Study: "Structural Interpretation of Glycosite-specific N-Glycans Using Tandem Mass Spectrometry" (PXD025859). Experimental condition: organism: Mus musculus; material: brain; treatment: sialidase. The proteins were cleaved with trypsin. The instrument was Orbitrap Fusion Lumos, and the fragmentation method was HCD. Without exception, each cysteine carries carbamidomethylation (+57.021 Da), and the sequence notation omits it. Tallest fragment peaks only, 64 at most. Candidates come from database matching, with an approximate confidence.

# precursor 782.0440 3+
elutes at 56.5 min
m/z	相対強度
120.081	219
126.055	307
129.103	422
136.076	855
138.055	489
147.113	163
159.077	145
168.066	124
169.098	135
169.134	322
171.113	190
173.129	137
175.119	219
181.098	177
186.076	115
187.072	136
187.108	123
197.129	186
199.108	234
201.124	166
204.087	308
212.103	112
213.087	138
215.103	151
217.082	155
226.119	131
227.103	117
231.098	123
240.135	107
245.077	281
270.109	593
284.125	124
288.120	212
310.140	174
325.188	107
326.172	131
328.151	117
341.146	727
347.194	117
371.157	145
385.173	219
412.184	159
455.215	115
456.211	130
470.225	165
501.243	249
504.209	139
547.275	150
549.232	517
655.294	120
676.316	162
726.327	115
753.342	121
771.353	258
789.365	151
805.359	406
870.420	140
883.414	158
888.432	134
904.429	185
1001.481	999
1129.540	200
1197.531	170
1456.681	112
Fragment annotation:
1001.481 y9
270.109 b3-H2O
129.103 y1-H2O
805.359 y7
771.353 b8-H2O
501.243 y9++
385.173 int(PTEG)
288.120 b3
1129.540 y11
904.429 y8
310.140 int(PTE-H2O)
470.225 b5-H2O
147.113 y1
676.316 y6
789.365 b8
547.275 y5
371.157 b4-H2O
159.077 b2
870.420 b9-H2O
888.432 b9
326.172 int(PVE)
226.119 int(GAP)
456.211 int(PTEGA)
655.294 int(PVEEAE)
347.194 y3
328.151 int(PTE)
455.215 int(PVEE)
1456.681 y14
325.188 int(GAPV)
Potential peptides:
1) TGETVETAVPTEGAPVEEAEAEK, 0.99
Modifications: none
Molecular formula: C98H158N24O42
Bonds covered: 12 of 22
Measured neutral mass: 2343.110 Da
Cleavage: one end was not made by the enzyme
Residues the ladder does not order: T1-G2, T4-A8, P10-E12, G13-A14, A19-E20, A21-E22